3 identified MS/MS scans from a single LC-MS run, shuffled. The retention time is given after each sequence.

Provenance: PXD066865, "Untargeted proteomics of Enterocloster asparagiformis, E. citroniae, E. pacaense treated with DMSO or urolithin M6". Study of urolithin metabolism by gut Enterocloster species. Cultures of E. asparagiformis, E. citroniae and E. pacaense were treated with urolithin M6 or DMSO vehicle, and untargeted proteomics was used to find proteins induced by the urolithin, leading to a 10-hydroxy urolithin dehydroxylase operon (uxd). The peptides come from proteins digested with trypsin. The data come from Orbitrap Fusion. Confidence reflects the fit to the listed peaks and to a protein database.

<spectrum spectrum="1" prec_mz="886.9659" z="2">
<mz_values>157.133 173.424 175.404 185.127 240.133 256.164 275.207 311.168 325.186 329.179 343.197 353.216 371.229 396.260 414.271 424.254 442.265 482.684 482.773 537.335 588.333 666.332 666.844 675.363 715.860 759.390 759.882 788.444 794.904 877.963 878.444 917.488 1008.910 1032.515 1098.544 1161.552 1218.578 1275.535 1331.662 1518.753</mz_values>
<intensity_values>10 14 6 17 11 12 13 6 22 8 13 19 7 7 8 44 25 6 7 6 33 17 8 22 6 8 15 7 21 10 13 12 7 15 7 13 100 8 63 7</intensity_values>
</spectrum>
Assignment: ALASVIGEDELSPTDKK - 0.99
Peak assignments:
y_2 275.207
y_5 588.333
y_6 675.363
y_7 788.444
y_8 917.488
y_9 1032.515
y_10 1161.552
y_11 1218.578
y_12 1331.662
y_12^2+ 666.332
y_14^2+ 759.390
y_15^2+ 794.904
b_2 185.127
b_3 256.164
b_4 343.197
b_5 442.265
b_4-18 325.186
b_5-18 424.254
b_6-18 537.335
a_2 157.133
a_5 414.271
prec-18^2+ 877.963
prec-17^2+ 878.444
int(LASV) 371.229
Eluted at 82.0 min

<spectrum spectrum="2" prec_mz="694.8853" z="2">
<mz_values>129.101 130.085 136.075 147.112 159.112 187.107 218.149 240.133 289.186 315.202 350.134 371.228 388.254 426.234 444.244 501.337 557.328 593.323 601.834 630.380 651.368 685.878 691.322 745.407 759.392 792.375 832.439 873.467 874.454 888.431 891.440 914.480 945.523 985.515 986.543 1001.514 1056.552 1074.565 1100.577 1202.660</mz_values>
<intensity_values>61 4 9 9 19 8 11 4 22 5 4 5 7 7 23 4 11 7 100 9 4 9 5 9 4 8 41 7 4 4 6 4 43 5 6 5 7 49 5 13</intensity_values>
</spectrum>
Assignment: SVKELSDELVAAK - 0.99
Peak assignments:
y_1 147.112
y_2 218.149
y_3 289.186
y_4 388.254
y_5 501.337
y_6 630.380
y_7 745.407
y_8 832.439
y_9 945.523
y_10 1074.565
y_11 1202.660
y_11^2+ 601.834
y_12^2+ 651.368
b_2 187.107
b_3 315.202
b_4 444.244
b_5 557.328
b_7 759.392
b_8 888.431
b_9 1001.514
b_10 1100.577
y_1-18 129.101
y_1-17 130.085
y_4-17 371.228
y_10-18 1056.552
y_11-17^2+ 593.323
b_4-18 426.234
a_2 159.112
prec-18^2+ 685.878
Eluted at 75.1 min

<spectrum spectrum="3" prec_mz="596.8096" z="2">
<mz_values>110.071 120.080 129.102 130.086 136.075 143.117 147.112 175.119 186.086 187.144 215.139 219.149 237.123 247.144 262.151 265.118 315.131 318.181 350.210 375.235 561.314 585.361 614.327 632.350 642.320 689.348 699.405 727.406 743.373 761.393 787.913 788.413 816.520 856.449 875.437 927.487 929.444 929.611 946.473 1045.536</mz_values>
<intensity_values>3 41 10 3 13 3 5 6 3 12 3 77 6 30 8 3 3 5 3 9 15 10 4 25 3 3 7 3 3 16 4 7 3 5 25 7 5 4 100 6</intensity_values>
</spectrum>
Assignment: FVANEAWLSR - 0.99
Peak assignments:
y_1 175.119
y_2 262.151
y_3 375.235
y_4 561.314
y_5 632.350
y_6 761.393
y_7 875.437
y_8 946.473
y_9 1045.536
b_2 247.144
b_3 318.181
y_8-17 929.444
a_2 219.149
int(AN) 186.086
int(ANE) 315.131
immonium F 120.080
Eluted at 92.3 min